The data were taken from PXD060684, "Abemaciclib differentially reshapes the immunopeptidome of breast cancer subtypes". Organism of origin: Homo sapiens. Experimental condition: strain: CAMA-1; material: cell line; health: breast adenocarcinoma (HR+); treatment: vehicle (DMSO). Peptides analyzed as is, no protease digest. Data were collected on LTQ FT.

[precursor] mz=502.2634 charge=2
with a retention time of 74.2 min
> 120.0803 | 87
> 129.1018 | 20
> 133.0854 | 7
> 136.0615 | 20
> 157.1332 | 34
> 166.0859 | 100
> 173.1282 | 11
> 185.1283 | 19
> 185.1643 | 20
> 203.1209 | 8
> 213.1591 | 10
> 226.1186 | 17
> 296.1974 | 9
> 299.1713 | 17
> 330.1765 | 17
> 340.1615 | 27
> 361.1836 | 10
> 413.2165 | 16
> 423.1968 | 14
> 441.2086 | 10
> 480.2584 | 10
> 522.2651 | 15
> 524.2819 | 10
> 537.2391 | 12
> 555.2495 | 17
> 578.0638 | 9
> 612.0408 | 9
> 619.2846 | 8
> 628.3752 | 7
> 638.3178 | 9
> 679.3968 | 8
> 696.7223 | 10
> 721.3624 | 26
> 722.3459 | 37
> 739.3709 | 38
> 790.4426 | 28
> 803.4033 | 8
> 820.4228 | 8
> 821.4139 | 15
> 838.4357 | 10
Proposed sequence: ALNPQNTVF (secure)
Theoretical neutral mass: 1002.5134 Da
Mass error: -1.2 ppm
Explained intensity: 60%
Bond coverage: 6 of 8
Taxon: Homo sapiens
Order not shown by the fragments: A1-L2, P4-Q5
Interpreted peaks:
120.0803  immonium F
157.1332  a2+
166.0859  y1+
185.1283  b2+
226.1186  int(PQ)
299.1713  b3+
340.1615  int(NPQ)
441.2086  int(PQNT)
524.2819  b5+
638.3178  b6+
721.3624  b7-H2O+
722.3459  b7-NH3+
739.3709  b7+
820.4228  b8-H2O+
821.4139  b8-NH3+
838.4357  b8+